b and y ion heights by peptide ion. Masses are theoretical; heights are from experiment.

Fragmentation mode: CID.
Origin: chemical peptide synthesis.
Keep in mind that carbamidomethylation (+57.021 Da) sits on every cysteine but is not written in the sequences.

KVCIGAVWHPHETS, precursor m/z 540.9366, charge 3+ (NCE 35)
207.098	14	y2
228.171	5	b2
237.103	1	y4++
251.146	1	b4++
279.657	4	b5++
315.176	1	b6++
336.140	4	y3
354.159	15	y6++
388.201	3	b3
447.199	22	y7++
457.749	9	b8++
473.199	20	y4
496.733	21	y8++
501.285	15	b4
526.279	52	b9++
532.251	8	y9++
558.307	5	b5
560.762	5	y10++
570.252	59	y5
574.805	1	b10++
617.304	10	y11++
629.344	47	b6
643.335	88	b11++
697.320	30	y12++
707.856	100	b12++
728.412	49	b7
746.854	88	y13++
758.380	34	b13++
893.390	20	y7
914.492	27	b8
992.458	3	y8
1051.551	8	b9
1063.496	1	y9
1120.517	5	y10
1148.603	1	b10
1233.601	2	y11

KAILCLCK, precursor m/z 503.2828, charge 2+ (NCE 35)
147.113	2	y1
200.139	6	b2
307.143	10	y2
313.223	8	b3
347.175	1	y5++
350.215	1	b6++
403.717	1	y6++
420.228	8	y3
426.307	12	b4
430.230	1	b7++
439.235	1	y7++
580.258	29	y4
586.338	6	b5
693.342	45	y5
699.422	11	b6
806.426	61	y6
859.453	17	b7
877.463	100	y7

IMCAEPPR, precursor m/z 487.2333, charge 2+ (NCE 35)
175.119	1	y1
245.132	20	b2
249.637	1	y4++
272.172	2	y2
285.156	1	y5++
365.171	81	y6++
369.224	81	y3
405.162	28	b3
430.691	23	y7++
476.200	9	b4
498.267	20	y4
569.304	39	y5
605.242	41	b5
702.295	1	b6
729.335	100	y6
799.348	1	b7
860.375	3	y7

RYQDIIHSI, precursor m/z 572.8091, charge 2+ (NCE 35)
219.134	4	y2
235.142	1	y4++
282.132	1	b4++
320.172	1	b2
349.198	1	y6++
356.193	22	y3
395.216	1	b6++
413.227	17	y7++
448.230	2	b3
463.746	93	b7++
469.277	5	y4
494.759	1	y8++
507.262	90	b8++
582.361	11	y5
676.341	18	b5
697.388	1	y6
789.425	100	b6
825.446	1	y7
926.484	10	b7
988.510	1	y8
1013.516	1	b8

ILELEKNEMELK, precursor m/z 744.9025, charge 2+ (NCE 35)
227.175	10	b2
260.197	22	y2
356.218	26	b3
382.186	1	y6++
389.239	6	y3
446.234	4	y7++
469.302	8	b4
485.266	17	b8++
510.755	4	y8++
520.280	23	y4
550.786	2	b9++
567.297	22	y9++
598.345	17	b5
615.308	13	b10++
631.818	100	y10++
649.323	11	y5
671.850	2	b11++
688.361	67	y11++
726.440	35	b6
763.365	54	y6
840.483	7	b7
891.460	68	y7
969.525	24	b8
1020.503	62	y8
1100.566	13	b9
1133.587	49	y9
1229.608	55	b10
1262.630	42	y10
1342.692	24	b11
1375.714	2	y11

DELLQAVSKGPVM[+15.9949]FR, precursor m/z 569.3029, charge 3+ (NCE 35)
175.119	5	y1
235.115	2	y3++
245.077	20	b2
322.187	3	y2
333.176	9	y5++
358.161	20	b3
361.686	4	y6++
425.734	15	y7++
471.245	17	b4
518.784	27	y9++
521.282	14	b10++
554.303	35	y10++
569.809	1	b11++
599.304	7	b5
618.332	38	y11++
619.343	47	b12++
665.344	19	y5
670.341	10	b6
674.874	48	y12++
692.861	3	b13++
722.365	18	y6
731.416	100	y13++
766.395	7	b14++
769.409	13	b7
850.460	2	y7
856.441	6	b8
937.492	1	y8
984.536	1	b9
1036.561	1	y9
1041.557	3	b10
1107.598	1	y10
1138.610	1	b11
1235.656	1	y11

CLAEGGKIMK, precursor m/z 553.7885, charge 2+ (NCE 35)
274.122	23	b2
278.153	7	y2
317.191	1	y6++
345.159	30	b3
358.673	1	b7++
381.713	3	y7++
391.237	6	y3
415.215	1	b8++
417.231	10	y8++
473.773	3	y9++
474.202	23	b4
480.736	3	b9++
519.332	2	y4
531.223	11	b5
576.354	6	y5
588.245	1	b6
633.375	40	y6
716.340	5	b7
762.418	38	y7
829.424	13	b8
833.455	100	y8
946.539	2	y9
960.464	21	b9

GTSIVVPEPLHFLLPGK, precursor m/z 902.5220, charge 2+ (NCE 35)
301.187	7	y3
359.193	1	b4
414.271	2	y4
458.261	3	b5
511.313	3	y9++
527.355	1	y5
557.329	6	b6
565.814	1	b11++
624.361	5	y11++
639.348	1	b12++
654.382	1	b7
673.895	9	y12++
674.424	9	y6
723.429	3	y13++
752.432	1	b14++
779.971	2	y14++
783.425	1	b8
800.958	1	b15++
823.487	2	y15++
829.469	1	b16++
874.011	21	y16++
880.477	4	b9
924.567	1	y8
993.562	1	b10
1021.619	7	y9
1130.620	2	b11
1150.662	1	y10
1247.715	100	y11
1277.689	2	b12
1346.783	16	y12
1390.773	3	b13
1445.851	5	y13
1503.857	25	b14
1558.936	1	y14
1600.910	1	b15
1645.968	1	y15
1657.931	1	b16
1747.015	1	y16

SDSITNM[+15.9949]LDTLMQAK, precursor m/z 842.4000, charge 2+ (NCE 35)
290.098	5	b3
346.208	18	y3
403.182	4	b4
460.250	2	y8++
477.249	47	y4
504.230	9	b5
533.767	2	y9++
590.333	25	y5
618.273	10	b6
641.312	20	y11++
691.381	37	y6
697.855	23	y12++
741.371	31	y13++
765.308	17	b7
798.884	5	y14++
806.408	67	y7
878.392	13	b8
919.492	55	y8
993.419	19	b9
1066.527	43	y9
1094.467	11	b10
1180.570	69	y10
1207.551	22	b11
1281.618	100	y11
1338.592	20	b12
1394.702	2	y12
1466.650	18	b13
1481.734	1	y13
1537.687	15	b14

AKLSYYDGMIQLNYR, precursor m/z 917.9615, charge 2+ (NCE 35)
313.223	4	b3
338.182	4	y2
400.255	4	b4
421.208	1	b7++
452.225	11	y3
469.250	1	y7++
515.239	1	b9++
555.274	1	y9++
563.319	11	b5
565.309	20	y4
692.352	1	b12++
693.368	42	y5
718.337	3	y11++
726.382	15	b6
749.374	1	b13++
761.853	1	y12++
806.452	37	y6
818.395	4	y13++
841.409	56	b7
882.443	11	y14++
898.430	3	b8
937.492	12	y7
994.514	100	y8
1029.471	15	b9
1109.541	56	y9
1142.555	27	b10
1270.614	11	b11
1272.604	69	y10
1383.698	11	b12
1435.667	25	y11
1497.741	5	b13
1522.699	35	y12
1635.784	22	y13
1660.804	3	b14

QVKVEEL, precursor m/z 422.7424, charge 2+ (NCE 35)
132.102	100	y1
228.134	28	b2
228.152	28	b4++
261.145	56	y2
292.674	2	b5++
309.179	2	y5++
356.229	22	b3
357.195	46	b6++
358.713	2	y6++
390.187	26	y3
455.298	2	b4
489.255	10	y4
584.340	24	b5
617.350	80	y5
713.383	97	b6
716.419	2	y6

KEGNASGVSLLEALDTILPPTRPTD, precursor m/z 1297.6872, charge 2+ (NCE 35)
429.209	1	b4
488.246	1	y4
500.246	1	b5
587.278	1	b6
589.294	2	y5
593.309	1	b12++
644.300	1	b7
685.370	1	b14++
686.347	5	y6
705.385	1	y13++
743.368	6	b8
783.400	100	y7
793.407	1	b16++
826.449	1	y15++
830.400	2	b9
882.991	1	y16++
896.484	22	y8
926.507	1	y17++
943.484	5	b10
1003.544	1	b20++
1004.552	1	y19++
1009.568	6	y9
1054.068	1	b21++
1056.568	9	b11
1110.615	49	y10
1132.118	7	b22++
1140.608	1	y22++
1180.645	1	b23++
1185.611	10	b12
1225.642	14	y11
1231.168	9	b24++
1233.640	1	y24++
1256.648	6	b13
1338.726	9	y12
1369.732	8	b14
1409.763	19	y13
1484.759	30	b15
1538.806	14	y14
1585.807	2	b16
1651.890	12	y15
1698.891	13	b17
1764.974	5	y16
1811.975	65	b18
1852.006	16	y17
1909.028	2	b19
1951.075	2	y18

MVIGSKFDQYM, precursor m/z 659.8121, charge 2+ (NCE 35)
231.116	24	b2
313.122	29	y2
344.200	11	b3
382.212	1	b7++
401.222	5	b4
416.189	1	y6++
439.726	1	b8++
441.180	3	y3
459.705	1	y7++
488.216	9	y8++
488.254	9	b5
503.755	5	b9++
544.758	100	y9++
556.207	4	y4
585.287	92	b10++
594.292	9	y10++
616.349	11	b6
703.276	8	y5
763.417	9	b7
831.371	11	y6
878.444	14	b8
918.403	13	y7
975.424	59	y8
1006.503	67	b9
1088.508	71	y9
1169.566	21	b10
1187.577	4	y10

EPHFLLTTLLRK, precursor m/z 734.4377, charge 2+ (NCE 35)
227.103	1	b2
303.214	2	y2
364.162	1	b3
366.242	1	y6++
369.203	1	b6++
416.298	2	y3
422.784	1	y7++
470.250	1	b8++
479.326	1	y8++
511.230	3	b4
526.792	1	b9++
529.382	2	y4
552.861	2	y9++
583.334	1	b10++
621.390	100	y10++
624.314	2	b5
630.430	4	y5
661.385	9	b11++
737.398	1	b6
838.446	1	b7
844.561	11	y7
939.493	2	b8
957.646	11	y8
1052.578	1	b9
1104.714	6	y9
1165.662	1	b10
1241.773	1	y10
1321.763	1	b11
1338.826	1	y11